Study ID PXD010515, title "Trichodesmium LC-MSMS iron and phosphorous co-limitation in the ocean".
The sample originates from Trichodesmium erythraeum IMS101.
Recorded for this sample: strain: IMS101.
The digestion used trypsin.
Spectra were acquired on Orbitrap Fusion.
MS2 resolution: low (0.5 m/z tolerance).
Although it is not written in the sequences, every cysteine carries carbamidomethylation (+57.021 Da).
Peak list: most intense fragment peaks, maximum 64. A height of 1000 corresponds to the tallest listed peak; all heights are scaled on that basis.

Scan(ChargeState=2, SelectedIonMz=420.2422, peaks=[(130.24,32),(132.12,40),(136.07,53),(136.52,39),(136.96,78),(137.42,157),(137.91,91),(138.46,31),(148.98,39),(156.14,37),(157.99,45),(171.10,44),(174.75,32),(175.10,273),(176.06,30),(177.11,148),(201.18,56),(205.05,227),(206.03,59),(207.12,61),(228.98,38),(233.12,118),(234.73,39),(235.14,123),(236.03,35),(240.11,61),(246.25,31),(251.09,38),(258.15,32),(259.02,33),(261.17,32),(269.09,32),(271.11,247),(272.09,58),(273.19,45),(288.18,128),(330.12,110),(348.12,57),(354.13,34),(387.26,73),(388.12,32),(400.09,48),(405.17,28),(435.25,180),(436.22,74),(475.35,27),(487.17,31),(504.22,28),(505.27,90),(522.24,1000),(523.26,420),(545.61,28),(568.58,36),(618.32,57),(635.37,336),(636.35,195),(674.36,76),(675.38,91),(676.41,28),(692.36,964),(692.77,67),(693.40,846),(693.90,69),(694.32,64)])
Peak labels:
175.10	y1
288.18	y2
435.25	y3
522.24	y4
635.37	y5
692.36	y6
205.05	b2
405.17	b4
271.11	y2-NH3
505.27	y4-NH3
618.32	y5-NH3
674.36	y6-H2O
675.38	y6-NH3
387.26	b4-H2O
177.11	a2
436.22	y3 isotope
523.26	y4 isotope
676.41	y6-NH3 isotope
Best match: FGLSFLR [high]
Modifications: none | Molecular formula: C41H62N10O9 | Monoisotopic mass: 838.4701 Da | Explained intensity: 57% | Protein match: Xaa-Pro aminopeptidase (Tery_3411, Q10Z13) | Position in protein: 370-376 | Protein's organism: Trichodesmium erythraeum | Observed mass: 838.470 Da | Residues the ladder does not order: none